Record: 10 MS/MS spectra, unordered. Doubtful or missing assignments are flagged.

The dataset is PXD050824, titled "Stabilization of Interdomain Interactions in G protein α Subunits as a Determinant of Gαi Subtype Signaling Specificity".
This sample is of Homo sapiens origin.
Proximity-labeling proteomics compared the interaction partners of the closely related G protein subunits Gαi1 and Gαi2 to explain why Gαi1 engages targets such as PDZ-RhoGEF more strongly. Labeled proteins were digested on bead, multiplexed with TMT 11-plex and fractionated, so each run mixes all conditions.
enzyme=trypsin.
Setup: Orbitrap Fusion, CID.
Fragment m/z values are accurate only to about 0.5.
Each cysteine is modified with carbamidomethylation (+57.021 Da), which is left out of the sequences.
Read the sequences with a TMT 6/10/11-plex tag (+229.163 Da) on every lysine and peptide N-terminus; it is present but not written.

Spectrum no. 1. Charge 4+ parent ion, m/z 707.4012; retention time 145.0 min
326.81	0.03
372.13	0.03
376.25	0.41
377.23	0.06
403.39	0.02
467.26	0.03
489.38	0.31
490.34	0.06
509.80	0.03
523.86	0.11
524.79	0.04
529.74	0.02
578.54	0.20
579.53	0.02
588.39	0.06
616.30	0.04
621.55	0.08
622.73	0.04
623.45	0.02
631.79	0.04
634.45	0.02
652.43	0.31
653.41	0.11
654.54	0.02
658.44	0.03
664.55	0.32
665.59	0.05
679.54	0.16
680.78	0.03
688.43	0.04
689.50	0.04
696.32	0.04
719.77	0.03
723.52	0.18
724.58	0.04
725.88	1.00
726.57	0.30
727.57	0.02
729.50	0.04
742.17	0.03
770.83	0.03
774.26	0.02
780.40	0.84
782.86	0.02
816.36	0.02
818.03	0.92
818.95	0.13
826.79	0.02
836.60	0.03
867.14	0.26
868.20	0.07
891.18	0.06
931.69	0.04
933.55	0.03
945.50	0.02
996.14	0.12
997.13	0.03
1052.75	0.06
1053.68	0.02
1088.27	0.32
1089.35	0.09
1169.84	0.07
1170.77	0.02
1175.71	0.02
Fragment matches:
mz,ion
376.25,y1 +K
489.38,y2 +L
652.43,y3 +Y
723.52,y4 +A
836.60,y5 +L
726.57,y8^2 +KEE
826.79,y10^2 +SL
891.18,y11^2 +E
658.44,b4
933.55,b6 +M(+15.99)Q
523.86,b7^2 +I
1175.71,b8 +E
688.43,b10^2 +SL
867.14,b11^2 +K
931.69,b12^2 +E
996.14,b13^2 +E
1052.75,b14^2 +L
1088.27,b15^2 +A
1169.84,b16^2 +Y
634.45,y3-18
679.54,b10-18^2
377.23,y1 isotope
490.34,y2 isotope
653.41,y3 isotope
724.58,y4 isotope
Candidates, best first:
* ADLEM(+15.99)QIESLKEELAYLK: 0.99

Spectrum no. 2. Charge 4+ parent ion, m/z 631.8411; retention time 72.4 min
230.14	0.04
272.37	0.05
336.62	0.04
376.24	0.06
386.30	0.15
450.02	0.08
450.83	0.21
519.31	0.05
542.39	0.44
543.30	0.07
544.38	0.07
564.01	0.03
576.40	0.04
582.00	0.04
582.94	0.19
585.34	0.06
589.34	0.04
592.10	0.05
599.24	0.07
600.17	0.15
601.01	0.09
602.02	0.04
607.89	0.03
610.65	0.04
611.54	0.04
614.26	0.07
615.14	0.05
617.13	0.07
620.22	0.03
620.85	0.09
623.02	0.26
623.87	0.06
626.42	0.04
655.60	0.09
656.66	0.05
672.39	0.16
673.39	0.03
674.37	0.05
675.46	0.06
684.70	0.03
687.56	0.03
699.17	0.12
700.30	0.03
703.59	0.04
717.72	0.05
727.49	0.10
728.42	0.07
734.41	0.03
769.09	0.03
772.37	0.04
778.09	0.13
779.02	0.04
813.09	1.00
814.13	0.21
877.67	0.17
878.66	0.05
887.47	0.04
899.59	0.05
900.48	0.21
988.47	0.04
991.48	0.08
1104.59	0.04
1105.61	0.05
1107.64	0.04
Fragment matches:
mz,ion
727.49,y7
813.09,y13^2
542.39,y13^3
877.67,y14^2 +E
672.39,b4
386.30,b5^2 +V
900.48,b6 +E
450.83,b6^2
899.59,b12^2
991.48,b14^2 or y16^2
673.39,b4 isotope
Candidates, best first:
* DAQQVEPEGQEKPSPATVR: 0.99

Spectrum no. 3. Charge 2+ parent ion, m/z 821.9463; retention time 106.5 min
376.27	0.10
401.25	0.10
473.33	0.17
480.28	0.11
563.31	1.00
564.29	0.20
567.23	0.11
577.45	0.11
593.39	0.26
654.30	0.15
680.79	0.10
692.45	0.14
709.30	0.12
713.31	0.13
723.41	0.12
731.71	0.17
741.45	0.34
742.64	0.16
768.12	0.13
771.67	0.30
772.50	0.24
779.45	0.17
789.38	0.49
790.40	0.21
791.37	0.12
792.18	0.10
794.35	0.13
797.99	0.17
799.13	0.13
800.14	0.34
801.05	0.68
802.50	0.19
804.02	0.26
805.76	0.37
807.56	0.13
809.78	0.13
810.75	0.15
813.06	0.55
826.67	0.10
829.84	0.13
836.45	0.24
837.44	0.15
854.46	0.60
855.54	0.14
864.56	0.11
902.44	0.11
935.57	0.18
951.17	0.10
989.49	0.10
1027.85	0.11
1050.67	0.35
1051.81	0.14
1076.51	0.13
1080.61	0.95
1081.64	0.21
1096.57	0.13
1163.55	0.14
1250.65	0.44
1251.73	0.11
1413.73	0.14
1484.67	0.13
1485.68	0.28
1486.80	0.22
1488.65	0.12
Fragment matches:
mz,ion
376.27,y1 +K
577.45,y3 +NS
779.45,y5 +AM
1050.67,y8 +SAI
593.39,b3 +FTD
864.56,b6 +SAI
935.57,b7 +A
1163.55,b9-17
1250.65,b10-17
813.06,parent-18^2
1051.81,y8 isotope
1251.73,b10-17 isotope
Candidates, best first:
* FTDSAIAMNSK: 0.40

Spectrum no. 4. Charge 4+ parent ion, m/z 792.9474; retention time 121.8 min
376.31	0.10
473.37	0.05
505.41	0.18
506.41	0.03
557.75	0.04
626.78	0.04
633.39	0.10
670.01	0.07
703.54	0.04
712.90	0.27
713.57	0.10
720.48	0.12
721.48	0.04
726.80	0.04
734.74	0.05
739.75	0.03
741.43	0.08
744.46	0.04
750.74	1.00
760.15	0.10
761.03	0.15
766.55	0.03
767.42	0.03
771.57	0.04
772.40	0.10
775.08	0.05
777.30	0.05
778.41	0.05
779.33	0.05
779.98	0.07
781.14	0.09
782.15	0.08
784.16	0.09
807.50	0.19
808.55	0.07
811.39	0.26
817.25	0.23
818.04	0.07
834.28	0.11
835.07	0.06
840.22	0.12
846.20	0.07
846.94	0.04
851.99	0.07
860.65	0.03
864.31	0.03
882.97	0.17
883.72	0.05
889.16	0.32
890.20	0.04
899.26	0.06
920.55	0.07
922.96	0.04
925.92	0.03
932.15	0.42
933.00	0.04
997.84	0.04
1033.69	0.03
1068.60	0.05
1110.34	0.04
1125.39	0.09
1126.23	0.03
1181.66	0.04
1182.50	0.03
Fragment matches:
mz,ion
376.31,y1 +K
505.41,y2 +E
633.39,y3 +Q
720.48,y4 +S
807.50,y5 +S
920.55,y6 +L
1033.69,y7 +L
781.14,y19^3
1068.60,b15^2
712.90,b15^3
1125.39,b16^2 +L
750.74,b16^3
817.25,b18^3 +LS
889.16,b20^3 +SQ
932.15,b21^3 +E
506.41,y2 isotope
721.48,y4 isotope
808.55,y5 isotope
Candidates, best first:
* LKEGLDISHLQGQEELLSSQEK: 0.95

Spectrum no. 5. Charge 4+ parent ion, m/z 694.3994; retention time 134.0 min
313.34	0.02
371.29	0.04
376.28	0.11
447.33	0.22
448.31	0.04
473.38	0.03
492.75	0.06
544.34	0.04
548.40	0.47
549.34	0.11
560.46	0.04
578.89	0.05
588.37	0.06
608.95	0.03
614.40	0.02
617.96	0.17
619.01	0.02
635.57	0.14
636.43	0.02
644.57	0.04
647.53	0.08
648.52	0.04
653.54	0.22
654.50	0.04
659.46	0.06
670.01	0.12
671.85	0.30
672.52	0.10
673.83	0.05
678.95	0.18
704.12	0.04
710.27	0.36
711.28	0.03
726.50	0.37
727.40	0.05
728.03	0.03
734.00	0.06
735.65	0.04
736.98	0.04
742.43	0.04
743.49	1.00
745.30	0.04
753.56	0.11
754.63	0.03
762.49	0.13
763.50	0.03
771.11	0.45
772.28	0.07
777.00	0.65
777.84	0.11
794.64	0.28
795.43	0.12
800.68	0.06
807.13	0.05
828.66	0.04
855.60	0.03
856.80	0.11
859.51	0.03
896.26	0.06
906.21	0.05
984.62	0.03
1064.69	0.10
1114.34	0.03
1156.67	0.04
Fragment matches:
mz,ion
376.28,y1 +K
447.33,y2 +A
548.40,y3 +T
647.53,y4 +V
762.49,y5 +D
617.96,y7^2 +DK
653.54,y8^2 +A
753.56,y10^2 +SL
896.26,y13^2 +GDL
614.40,b4
742.43,b5 +Q
855.60,b6 +L
984.62,b7 +E
1156.67,b9 +GD
635.57,b10^2 +L
678.95,b11^2 +S
771.11,b13^2 +LA
828.66,b14^2 +D
1064.69,b16^2 +KD
1114.34,b17^2 +V
670.01,b11-18^2
726.50,b12-18^2
448.31,y2 isotope
549.34,y3 isotope
648.52,y4 isotope
763.50,y5 isotope
Candidates, best first:
* LDGVQLEGDLSLADKDVTAK: 0.98

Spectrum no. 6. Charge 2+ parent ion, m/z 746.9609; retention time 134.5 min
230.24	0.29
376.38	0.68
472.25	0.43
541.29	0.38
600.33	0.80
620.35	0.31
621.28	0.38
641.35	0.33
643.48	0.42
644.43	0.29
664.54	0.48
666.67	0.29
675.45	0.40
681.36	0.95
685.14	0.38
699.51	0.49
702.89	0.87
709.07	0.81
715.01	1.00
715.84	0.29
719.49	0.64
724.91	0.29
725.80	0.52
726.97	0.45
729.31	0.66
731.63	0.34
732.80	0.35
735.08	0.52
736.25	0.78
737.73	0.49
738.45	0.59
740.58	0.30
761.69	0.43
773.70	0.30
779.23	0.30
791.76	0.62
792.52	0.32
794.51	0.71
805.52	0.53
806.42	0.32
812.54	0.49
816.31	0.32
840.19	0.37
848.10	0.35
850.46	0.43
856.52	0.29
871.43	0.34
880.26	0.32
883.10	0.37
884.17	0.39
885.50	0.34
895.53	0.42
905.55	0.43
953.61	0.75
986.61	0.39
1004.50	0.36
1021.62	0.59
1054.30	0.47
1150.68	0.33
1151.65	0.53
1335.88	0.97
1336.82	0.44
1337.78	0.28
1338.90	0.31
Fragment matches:
mz,ion
376.38,y1 +K
675.45,y4 +SVL
620.35,b3 +FNE
719.49,b4 +V
905.55,b6 +VS
1004.50,b7 +V
856.52,y6-17
737.73,parent-18^2
Candidates, best first:
* FNEVVSVLK: 0.65

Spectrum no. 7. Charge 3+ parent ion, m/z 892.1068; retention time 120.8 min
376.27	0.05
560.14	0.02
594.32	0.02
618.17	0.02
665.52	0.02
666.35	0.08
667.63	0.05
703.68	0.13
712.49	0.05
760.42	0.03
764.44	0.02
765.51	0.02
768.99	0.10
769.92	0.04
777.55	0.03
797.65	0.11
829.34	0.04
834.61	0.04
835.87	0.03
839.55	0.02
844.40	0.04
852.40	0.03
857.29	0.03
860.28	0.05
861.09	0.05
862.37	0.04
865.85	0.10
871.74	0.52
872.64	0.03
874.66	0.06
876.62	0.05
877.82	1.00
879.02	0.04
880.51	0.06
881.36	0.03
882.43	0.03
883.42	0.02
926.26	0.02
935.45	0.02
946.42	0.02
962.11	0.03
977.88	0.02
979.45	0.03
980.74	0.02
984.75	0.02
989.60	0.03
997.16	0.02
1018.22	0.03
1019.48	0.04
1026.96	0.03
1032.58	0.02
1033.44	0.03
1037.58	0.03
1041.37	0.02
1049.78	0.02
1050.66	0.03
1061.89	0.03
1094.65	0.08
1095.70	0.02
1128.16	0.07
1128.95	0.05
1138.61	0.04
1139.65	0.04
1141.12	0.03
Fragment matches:
mz,ion
376.27,y1 +K
1094.65,y9
768.99,y13^2
1138.61,b8
1095.70,y9 isotope
Candidates, best first:
* SFDDEESVDGNRPSSAASAFK: 0.25

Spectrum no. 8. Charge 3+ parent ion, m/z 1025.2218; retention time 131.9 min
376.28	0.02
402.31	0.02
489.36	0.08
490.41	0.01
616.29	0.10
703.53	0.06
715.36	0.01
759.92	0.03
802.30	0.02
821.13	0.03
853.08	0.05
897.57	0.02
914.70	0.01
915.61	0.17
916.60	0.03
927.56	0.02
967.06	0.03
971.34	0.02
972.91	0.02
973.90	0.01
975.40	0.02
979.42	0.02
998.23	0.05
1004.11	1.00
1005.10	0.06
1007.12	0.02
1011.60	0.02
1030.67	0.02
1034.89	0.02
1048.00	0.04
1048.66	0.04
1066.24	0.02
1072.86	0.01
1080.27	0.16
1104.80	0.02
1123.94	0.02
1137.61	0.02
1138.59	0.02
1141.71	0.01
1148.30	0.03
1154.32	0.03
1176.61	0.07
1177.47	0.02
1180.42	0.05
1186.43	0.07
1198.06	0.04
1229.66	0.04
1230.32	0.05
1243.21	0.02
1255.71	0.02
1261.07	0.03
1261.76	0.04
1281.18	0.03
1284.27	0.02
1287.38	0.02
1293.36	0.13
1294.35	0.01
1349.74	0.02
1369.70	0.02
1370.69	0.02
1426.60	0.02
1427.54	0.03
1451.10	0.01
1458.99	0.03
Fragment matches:
mz,ion
489.36,y2 +IK
703.53,y4 +VD
853.08,y11^2
967.06,y13^2 +VE
1180.42,y17^2
1229.66,y18^2 +V
616.29,b4
1369.70,b11
1426.60,b12 +G
1030.67,b15^2 +EM(+15.99)K
1186.43,b18^2 +VPD
1293.36,b20^2 +VD
915.61,y6 or b7
1080.27,y15^2 or b16^2
490.41,y2 isotope
1370.69,b11 isotope
Candidates, best first:
* GDVDVSLPEVEGEM(+15.99)KVPDVDIK: 0.99

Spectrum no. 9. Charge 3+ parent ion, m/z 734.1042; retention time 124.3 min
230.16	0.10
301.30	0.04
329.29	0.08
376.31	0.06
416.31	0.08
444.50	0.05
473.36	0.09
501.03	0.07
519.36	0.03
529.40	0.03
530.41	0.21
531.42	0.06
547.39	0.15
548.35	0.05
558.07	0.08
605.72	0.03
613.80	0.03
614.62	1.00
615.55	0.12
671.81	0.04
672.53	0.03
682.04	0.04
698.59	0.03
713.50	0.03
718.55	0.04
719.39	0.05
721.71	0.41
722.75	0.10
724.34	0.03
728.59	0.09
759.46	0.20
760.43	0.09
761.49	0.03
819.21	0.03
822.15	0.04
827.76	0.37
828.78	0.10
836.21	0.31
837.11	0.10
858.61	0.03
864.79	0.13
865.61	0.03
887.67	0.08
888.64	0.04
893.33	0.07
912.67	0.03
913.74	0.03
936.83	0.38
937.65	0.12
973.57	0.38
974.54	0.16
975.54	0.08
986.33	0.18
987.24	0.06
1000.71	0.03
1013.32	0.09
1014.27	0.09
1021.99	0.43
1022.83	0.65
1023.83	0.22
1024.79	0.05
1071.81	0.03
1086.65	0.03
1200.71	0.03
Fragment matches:
mz,ion
376.31,y1 +K
473.36,y2 +P
530.41,y3 +G
887.67,y4 +K
444.50,y4^2
1000.71,y5 +L
501.03,y5^2
558.07,y6^2 +N
614.62,y7^2 +L
721.71,y9^2 +VD
827.76,y11^2 +PD
936.83,y13^2 +SM
329.29,b1 +V
416.31,b2 +S
547.39,b3 +M
759.46,b5 +PD
858.61,b6 +V
973.57,b7 +D
1086.65,b8 +L
1200.71,b9 +N
836.21,b11^2 +LK
864.79,b12^2 +G
529.40,b3-18
301.30,a1
519.36,a3
531.42,y3 isotope
548.35,b3 isotope
760.43,b5 isotope
888.64,y4 isotope
974.54,b7 isotope
Candidates, best first:
* VSMPDVDLNLKGPK: 0.99

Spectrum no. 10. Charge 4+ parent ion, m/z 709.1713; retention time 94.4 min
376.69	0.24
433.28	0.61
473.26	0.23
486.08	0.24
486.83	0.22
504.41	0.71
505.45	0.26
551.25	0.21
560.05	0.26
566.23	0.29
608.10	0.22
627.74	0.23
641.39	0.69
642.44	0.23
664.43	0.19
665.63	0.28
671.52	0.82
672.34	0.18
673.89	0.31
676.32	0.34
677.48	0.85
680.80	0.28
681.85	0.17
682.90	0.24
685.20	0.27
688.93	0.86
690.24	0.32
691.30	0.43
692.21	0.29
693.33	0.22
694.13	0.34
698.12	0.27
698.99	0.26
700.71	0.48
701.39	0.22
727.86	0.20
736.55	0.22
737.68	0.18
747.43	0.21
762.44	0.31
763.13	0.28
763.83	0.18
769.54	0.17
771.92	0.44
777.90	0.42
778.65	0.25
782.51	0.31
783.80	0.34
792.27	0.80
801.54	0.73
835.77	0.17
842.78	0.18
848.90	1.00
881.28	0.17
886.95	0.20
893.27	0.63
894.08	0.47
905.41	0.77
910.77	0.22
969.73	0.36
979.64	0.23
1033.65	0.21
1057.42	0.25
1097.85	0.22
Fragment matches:
mz,ion
433.28,y2 +GK
504.41,y3 +A
641.39,y4 +H
769.54,y5 +Q
690.24,y10^2
747.43,y11^2 +L
486.83,b4^2
671.52,b7^2 +QLQ
727.86,b8^2 +L
792.27,b9^2 +Q
848.90,b10^2 +L
905.41,b11^2 +L
505.45,y3 isotope
642.44,y4 isotope
Candidates, best first:
* KQQEQLQLQLLQQQHAGK: 0.95